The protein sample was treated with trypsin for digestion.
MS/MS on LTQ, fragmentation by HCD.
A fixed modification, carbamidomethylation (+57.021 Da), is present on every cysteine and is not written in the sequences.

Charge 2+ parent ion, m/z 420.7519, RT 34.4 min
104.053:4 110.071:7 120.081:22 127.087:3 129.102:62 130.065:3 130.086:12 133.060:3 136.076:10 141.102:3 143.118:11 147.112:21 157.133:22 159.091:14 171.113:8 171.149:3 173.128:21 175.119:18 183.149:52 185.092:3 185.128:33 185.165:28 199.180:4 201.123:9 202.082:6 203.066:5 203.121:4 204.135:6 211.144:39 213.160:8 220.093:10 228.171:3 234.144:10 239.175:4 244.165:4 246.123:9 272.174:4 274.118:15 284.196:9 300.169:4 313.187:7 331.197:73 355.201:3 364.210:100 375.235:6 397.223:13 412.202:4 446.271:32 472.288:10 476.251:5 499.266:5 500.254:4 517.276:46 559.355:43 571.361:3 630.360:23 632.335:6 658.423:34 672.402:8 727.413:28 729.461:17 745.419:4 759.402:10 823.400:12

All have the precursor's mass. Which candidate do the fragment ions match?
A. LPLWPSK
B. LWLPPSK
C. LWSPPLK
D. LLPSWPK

Candidate A, LPLWPSK.

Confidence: 99%
Fragment matches: 129.102 is y1-H2O, 130.086 is y1-NH3, 147.112 is y1, 159.091 is imm. W, 183.149 is a2, 185.092 is int PS, 211.144 is b2, 234.144 is y2, 272.174 is int LW-CO, 300.169 is int LW, 313.187 is y3-H2O, 331.197 is y3, 355.201 is y6-H2O²⁺, 364.210 is y6²⁺, 397.223 is int PLW, 499.266 is y4-H2O, 500.254 is y4-NH3, 517.276 is y4, 630.360 is y5, 727.413 is y6